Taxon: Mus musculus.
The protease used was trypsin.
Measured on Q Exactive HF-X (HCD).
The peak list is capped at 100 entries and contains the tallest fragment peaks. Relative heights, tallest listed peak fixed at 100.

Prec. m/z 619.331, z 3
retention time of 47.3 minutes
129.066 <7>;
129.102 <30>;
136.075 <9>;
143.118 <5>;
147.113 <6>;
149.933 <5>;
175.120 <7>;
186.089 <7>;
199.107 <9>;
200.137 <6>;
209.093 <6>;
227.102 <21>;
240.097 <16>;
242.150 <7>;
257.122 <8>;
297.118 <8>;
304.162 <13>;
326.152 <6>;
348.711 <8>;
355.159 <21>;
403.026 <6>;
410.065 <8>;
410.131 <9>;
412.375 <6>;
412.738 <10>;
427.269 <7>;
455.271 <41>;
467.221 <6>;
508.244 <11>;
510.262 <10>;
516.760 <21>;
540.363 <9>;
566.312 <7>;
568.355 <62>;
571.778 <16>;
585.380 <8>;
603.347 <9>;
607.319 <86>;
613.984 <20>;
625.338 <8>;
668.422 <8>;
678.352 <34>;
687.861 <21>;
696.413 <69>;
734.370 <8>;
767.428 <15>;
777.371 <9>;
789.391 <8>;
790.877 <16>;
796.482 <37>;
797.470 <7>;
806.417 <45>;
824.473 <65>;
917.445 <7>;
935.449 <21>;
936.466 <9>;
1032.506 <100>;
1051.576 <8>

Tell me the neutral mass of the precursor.
With 1.00728 as the proton mass, (m/z − 1.00728) × 3 = 1854.971 Da.

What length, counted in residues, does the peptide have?
Number of residues: 16.

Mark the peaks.
175.12 -> y1 | 510.26 -> y4 | 607.32 -> y5 | 304.16 -> y5 2+ | 678.35 -> y6 | 806.42 -> y7 | 935.45 -> y8 | 1032.51 -> y9 | 516.76 -> y9 2+ | 455.27 -> b4 | 568.36 -> b5 | 696.41 -> b6 | 348.71 -> b6 2+ | 824.47 -> b7 | 412.74 -> b7 2+ | 625.34 -> b11 2+ | 789.39 -> y7-NH3 | 917.45 -> y8-H2O | 508.24 -> y9-NH3 2+ | 571.78 -> y10-H2O 2+ | 540.36 -> a5 | 668.42 -> a6 | 796.48 -> a7 | 186.09 -> internal QG | 199.11 -> internal PE-CO | 209.09 -> internal PE-H2O | 227.10 -> internal PE | 242.15 -> internal LQ | 257.12 -> internal QQ | 355.16 -> internal QPE

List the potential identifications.
#1 RQGLLQQPEQAPFTSR: secure, 99%

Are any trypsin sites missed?
1 missed: after R1.